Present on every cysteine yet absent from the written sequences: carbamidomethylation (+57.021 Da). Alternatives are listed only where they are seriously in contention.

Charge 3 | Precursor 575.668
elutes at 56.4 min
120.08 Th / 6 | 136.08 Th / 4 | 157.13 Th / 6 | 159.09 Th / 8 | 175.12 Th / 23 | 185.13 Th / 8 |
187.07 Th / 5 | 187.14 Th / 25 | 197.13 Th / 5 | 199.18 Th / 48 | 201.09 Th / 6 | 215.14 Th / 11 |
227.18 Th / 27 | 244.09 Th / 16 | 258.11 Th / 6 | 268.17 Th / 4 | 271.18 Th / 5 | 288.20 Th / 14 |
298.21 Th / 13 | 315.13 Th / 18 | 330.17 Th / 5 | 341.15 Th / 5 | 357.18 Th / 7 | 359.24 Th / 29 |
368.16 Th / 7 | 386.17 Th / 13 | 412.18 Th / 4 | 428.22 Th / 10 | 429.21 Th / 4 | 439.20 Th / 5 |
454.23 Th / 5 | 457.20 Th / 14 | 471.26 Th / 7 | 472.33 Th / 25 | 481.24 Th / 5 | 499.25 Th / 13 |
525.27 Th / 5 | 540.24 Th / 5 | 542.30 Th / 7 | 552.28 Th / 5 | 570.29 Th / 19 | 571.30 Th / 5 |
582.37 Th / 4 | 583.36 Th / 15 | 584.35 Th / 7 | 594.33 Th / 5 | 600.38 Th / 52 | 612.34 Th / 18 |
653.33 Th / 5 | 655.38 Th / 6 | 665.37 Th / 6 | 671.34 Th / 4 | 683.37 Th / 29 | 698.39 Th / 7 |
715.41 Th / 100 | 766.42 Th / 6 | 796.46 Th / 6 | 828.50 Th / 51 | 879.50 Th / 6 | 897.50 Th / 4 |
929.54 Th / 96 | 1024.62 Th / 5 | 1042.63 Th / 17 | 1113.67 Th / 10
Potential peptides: {"ILAAGGEAITLDQLALR": "99%"}
Theoretical neutral mass: 1723.9832 Da
Explained intensity: 81%
Backbone bonds with an ion: 12 of 16
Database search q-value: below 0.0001
From protein: Mitochondrial thiamine pyrophosphate carrier 1 (FUG_LOCUS179158, A0A4E9DCS1)
Residues: 464-480
Precursor neutral mass: 1723.982 Da
Order not shown by the fragments: A4-E7
Peak identities:
175.12  y1 +R
288.20  y2 +L
359.24  y3 +A
472.33  y4 +L
600.38  y5 +Q
715.41  y6 +D
828.50  y7 +L
929.54  y8 +T
1042.63  y9 +I
1113.67  y10 +A
227.18  b2 +IL
298.21  b3 +A
612.34  b7
683.37  b8 +A
796.46  b9 +I
897.50  b10 +T
271.18  y2-NH3
583.36  y5-NH3
698.39  y6-NH3
1024.62  y9-H2O
594.33  b7-H2O
665.37  b8-H2O
879.50  b10-H2O
199.18  a2
655.38  a8
157.13  internal-LA-CO
185.13  internal-LA
187.07  internal-GE
187.14  internal-IT-CO
197.13  internal-IT-H2O
201.09  internal-EA
215.14  internal-IT
244.09  internal-DQ
258.11  internal-GEA
315.13  internal-AGGE
330.17  internal-TLD
357.18  internal-LDQ
428.22  internal-DQLA

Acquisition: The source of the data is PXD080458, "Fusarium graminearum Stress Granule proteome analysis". The sample was prepared from Fusarium graminearum. The proteins were cleaved with trypsin. Measured on Q Exactive.